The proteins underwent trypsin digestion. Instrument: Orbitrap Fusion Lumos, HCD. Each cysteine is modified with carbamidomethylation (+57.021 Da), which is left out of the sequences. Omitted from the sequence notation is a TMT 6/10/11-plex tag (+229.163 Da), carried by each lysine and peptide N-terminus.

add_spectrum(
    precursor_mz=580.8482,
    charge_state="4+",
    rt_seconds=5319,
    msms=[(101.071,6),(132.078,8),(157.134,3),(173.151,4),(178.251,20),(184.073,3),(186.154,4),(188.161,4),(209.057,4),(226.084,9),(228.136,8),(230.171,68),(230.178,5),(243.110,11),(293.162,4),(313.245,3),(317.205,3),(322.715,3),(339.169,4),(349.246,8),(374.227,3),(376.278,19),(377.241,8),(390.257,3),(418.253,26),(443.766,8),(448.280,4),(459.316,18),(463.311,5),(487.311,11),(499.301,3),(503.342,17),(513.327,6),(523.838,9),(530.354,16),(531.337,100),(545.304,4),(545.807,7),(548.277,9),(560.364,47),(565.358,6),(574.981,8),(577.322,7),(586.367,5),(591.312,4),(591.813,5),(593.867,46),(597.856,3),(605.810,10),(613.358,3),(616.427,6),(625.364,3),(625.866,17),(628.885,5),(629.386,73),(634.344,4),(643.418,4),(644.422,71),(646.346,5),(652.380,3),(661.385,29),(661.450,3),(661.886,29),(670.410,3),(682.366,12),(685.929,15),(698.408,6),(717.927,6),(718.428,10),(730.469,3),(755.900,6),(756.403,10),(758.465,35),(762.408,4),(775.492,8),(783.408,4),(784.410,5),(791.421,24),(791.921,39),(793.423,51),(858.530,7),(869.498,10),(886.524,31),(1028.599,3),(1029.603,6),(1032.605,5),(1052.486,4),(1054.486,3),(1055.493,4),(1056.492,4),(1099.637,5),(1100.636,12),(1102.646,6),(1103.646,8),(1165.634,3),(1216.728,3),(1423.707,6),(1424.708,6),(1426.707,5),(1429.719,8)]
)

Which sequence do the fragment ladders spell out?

Precursor record: m/z 580.8482 | charge 4+ | neutral mass 2319.364 Da.

y series, C-terminal end first, starting from the mass of water plus a proton (19.018):
y1 376.278: +357.260 = K(+229.16)
y2 463.311: +87.033 = S
y3 560.364: +97.053 = P
Taking the last y ion from MH+ leaves 1760.01 = a stretch of undetermined residues

Starting from a proton (1.007), the b series reads from the N-terminus:
b1 317.205: +316.198 = S with the terminal +229.16
b2 418.253: +101.048 = T
b3 531.337: +113.084 = L/I
b4 644.422: +113.085 = L/I
b5 758.465: +114.043 = N
b6 886.524: +128.059 = Q

Across the two ladders, b 886.524 to the complement of y 560.364: 874.49 = a stretch of undetermined residues

So far the sequence reads STLLNQ(874.49 Da)PSK, with masses in place of the unread parts. Any L could be I.

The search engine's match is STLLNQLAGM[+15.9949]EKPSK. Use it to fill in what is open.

- LAGM[+15.9949]EK[+229.1629]: calculated 874.479, observed 874.49
Its calculated mass is 2319.344 Da, and the precursor gives 2319.364.

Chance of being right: 99%
Peak annotations: y1 = 376.28, y2 = 463.31, y3 = 560.36, y4++ = 459.32, y5++ = 523.84, y7++ = 625.87, y8++ = 661.39, y9++ = 717.93, b1 = 317.21, b2 = 418.25, b3 = 531.34, b4 = 644.42, b5 = 758.47, b6 = 886.52, y7-CH4SO++ = 593.87, y8-CH4SO++ = 629.39, y8-H2O++ = 652.38, y9-CH4SO++ = 685.93, b3-H2O = 513.33, b6-NH3 = 869.50, a2 = 390.26, a3 = 503.34, a4 = 616.43, a5 = 730.47, a6 = 858.53, int M[+15.9949]EK = 634.34, Q immonium = 101.07, tag ion = 230.17, y8++ iso1 = 661.89, y9++ iso1 = 718.43